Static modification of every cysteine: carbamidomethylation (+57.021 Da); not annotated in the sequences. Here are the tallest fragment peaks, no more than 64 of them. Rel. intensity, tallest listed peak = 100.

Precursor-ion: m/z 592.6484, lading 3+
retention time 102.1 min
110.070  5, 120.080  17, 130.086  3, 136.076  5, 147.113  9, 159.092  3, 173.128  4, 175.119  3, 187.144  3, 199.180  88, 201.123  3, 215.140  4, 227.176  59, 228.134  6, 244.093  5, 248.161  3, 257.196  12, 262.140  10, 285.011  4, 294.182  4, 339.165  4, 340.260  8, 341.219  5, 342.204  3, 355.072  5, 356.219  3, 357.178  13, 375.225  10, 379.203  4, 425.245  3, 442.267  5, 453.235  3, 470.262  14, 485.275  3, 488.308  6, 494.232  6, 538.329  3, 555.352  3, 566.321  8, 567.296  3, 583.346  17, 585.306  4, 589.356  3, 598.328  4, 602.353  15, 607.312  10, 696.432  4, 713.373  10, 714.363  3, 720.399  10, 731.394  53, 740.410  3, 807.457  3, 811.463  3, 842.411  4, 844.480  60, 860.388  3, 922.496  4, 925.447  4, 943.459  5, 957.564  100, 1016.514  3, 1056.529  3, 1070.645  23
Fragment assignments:
y1 +K 147.113
y2 +T 248.161
y3 +M 379.203
y4 +D 494.232
y5 +L 607.312
y6 +I 720.399
b4 485.275
b6 +PM 713.373
b7 +E 842.411
b8 +T 943.459
b9 +L 1056.529
b10(2+) +I 585.306
y1-NH3 130.086
b8-H2O 925.447
Best candidate: KLNEPMETLILDMTK
P(correct): 90%
Could also be: nothing close
Mass error: +1.4 ppm
Intensity explained: 11%
Bond coverage: 10 of 14
Looks chimeric with: ILLIENLLDK (2+), giving b2 227.176, y2 262.140, b3 340.260, y3 375.225, y4 488.308, y5 602.353, b6 696.432, y6 731.394, y7 844.480, y8 957.564, y9 1070.645

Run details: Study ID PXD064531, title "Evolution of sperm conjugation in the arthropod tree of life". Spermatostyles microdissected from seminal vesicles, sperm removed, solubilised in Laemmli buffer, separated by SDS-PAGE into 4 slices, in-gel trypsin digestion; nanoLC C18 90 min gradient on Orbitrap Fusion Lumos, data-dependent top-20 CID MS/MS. The proteins had been digested by trypsin. Mass spectrometer used: Orbitrap Fusion Lumos.